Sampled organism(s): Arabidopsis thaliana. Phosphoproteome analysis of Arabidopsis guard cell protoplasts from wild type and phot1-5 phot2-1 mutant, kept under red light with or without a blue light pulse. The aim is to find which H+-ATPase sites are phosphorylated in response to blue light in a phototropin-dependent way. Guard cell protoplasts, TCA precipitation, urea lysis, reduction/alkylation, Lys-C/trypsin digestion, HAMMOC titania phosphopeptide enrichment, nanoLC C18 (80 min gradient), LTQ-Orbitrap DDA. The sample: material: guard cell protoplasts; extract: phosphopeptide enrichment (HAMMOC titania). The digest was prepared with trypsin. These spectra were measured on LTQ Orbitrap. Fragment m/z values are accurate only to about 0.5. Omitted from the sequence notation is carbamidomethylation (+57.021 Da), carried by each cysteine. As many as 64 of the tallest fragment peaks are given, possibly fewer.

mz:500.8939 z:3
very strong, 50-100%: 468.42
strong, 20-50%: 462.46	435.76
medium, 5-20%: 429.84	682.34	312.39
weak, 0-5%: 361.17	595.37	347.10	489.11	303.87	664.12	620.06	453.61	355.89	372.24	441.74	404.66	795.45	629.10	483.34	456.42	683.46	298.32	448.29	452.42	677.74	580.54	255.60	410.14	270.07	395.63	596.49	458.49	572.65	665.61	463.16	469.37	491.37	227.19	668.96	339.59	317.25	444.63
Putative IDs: {"SRKS(+79.97)S(+79.97)LSFMGIK": "60%", "S(+79.97)RKS(+79.97)SLSFMGIK": "20%", "S(+79.97)RKSS(+79.97)LSFMGIK": "15%"}
The peaks do not settle the modification site.
Precursor neutral mass: 1499.660 Da
Peaks accounted for under the best match: 361.17 = b6-H3PO4++ | 372.24 = b3 | 404.66 = b7-H3PO4++ | 453.61 = b7++ | 468.42 = prec-H3PO4+++ | 595.37 = y5 | 596.49 = y5 13C | 682.34 = y6 | 683.46 = y6 13C | 795.45 = y7